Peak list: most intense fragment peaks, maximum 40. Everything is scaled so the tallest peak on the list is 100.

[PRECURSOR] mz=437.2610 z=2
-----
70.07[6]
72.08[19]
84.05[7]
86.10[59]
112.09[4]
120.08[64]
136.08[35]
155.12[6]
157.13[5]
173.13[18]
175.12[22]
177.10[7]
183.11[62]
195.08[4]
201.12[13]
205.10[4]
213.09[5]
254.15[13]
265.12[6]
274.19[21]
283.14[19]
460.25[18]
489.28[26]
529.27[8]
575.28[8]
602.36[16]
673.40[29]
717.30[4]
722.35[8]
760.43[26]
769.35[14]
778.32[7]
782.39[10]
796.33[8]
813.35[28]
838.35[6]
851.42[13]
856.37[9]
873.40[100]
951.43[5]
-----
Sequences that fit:
1. LSALSQVR | 99%
Calculated monoisotopic mass: 872.5080 Da; Matched intensity: 45%; Bonds covered: 6 of 7; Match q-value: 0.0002; Taxon: Sordaria macrospora; Neutral mass: 872.507 Da
Annotated peaks:
  72.08 Imm-V
  84.05 Imm-Q-NH3
  86.10 Imm-L/I
  112.09 Imm-R-NH3
  173.13 a2
  175.12 y1
  183.11 b2-H2O
  201.12 b2
  254.15 b3-H2O
  274.19 y2
  489.28 y4
  602.36 y5
  673.40 y6
  760.43 y7

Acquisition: Material from Sordaria macrospora was analysed. Conditions of this sample: material: mycelium; medium: Sordaria Westergaard's medium with 50 nM biotin and 40 mg/L arginine; time: 4 days growth; treatment: biotin boost 10 µM, 30 min; extract: biotin affinity purification (Strep-Tactin). Proteolysis was carried out with trypsin. MS/MS acquired on Q Exactive HF. These are deconvoluted peaks, so an ion of higher charge, the precursor included, can appear at its 1+ m/z.